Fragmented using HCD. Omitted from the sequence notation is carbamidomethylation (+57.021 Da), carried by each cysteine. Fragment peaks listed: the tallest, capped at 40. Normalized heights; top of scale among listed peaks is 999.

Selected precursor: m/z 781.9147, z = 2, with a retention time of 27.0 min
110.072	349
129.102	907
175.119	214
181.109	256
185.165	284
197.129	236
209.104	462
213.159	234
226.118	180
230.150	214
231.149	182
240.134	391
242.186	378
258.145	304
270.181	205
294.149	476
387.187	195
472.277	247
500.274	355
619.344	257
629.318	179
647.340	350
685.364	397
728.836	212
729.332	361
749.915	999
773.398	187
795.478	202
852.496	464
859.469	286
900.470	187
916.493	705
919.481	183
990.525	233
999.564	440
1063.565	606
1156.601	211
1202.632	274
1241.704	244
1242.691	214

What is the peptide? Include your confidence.
KEEIFGPVQQIM(+15.99)K [99%]

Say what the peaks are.
749.915 prec-CH4SO 2+, 129.102 y1-H2O, 916.493 y8, 1063.565 y9, 294.149 y2, 852.496 y8-CH4SO, 999.564 y9-CH4SO, 240.134 b2-H2O, 500.274 b4, 647.340 b5, 258.145 b2, 859.469 y7, 619.344 a5, 472.277 a4, 230.150 a2, 1156.601 b10, 795.478 y7-CH4SO, 387.187 b3, 773.398 prec-NH3 2+

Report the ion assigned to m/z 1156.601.
The ion b10 accounts for m/z 1156.601: the first 10 residues (KEEIFGPVQQ), charge 1+.

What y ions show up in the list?
y2, y7, y8 and y9.

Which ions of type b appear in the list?
b2, b3, b4, b5 and b10.

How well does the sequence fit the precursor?
The calculated value is m/z 781.9160, and the resulting error is -1.6 ppm.